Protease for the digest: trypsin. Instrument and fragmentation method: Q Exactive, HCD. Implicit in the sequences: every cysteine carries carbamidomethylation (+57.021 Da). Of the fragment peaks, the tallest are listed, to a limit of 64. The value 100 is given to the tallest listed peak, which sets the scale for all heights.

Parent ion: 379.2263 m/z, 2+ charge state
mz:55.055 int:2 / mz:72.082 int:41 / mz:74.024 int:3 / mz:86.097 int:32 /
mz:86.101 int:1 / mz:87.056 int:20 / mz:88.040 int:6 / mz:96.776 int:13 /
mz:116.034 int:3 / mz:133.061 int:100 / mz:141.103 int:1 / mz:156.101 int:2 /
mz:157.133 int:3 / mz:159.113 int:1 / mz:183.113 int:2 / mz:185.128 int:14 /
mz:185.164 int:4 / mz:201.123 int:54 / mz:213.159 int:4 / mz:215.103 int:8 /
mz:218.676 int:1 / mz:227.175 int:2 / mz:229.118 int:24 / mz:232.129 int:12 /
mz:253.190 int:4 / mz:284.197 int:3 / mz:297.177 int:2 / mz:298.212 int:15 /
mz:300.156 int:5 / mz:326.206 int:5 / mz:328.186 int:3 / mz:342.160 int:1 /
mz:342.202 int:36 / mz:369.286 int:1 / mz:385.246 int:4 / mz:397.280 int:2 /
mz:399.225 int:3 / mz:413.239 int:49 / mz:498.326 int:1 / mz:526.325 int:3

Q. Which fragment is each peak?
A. {"72.082": "immonium V", "86.097": "immonium L/I", "87.056": "immonium N", "88.040": "a1", "116.034": "y1-NH3", "133.061": "y1", "157.133": "int. LA-CO", "185.128": "int. LA", "185.164": "int. IV-CO", "201.123": "a2", "213.159": "int. IV", "215.103": "y2-NH3", "227.175": "int. IL", "229.118": "b2", "232.129": "y2", "284.197": "int. AIV", "298.212": "int. ILA", "328.186": "y3-NH3", "342.202": "b3", "385.246": "a4", "397.280": "int. LAIV", "399.225": "y4-NH3", "413.239": "b4", "498.326": "a5", "526.325": "b5"}

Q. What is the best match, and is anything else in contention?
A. DILAIVN (confidence 0.95)

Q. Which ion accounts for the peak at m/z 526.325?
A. The identity of the m/z 526.325 peak is b5: the first 5 residues (DILAI), charge 1+.

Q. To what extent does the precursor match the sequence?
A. -0.1 ppm, based on a calculated m/z of 379.2264.

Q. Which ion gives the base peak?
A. Peak m/z 133.061 -> y1: the last residue (N), charge 1+.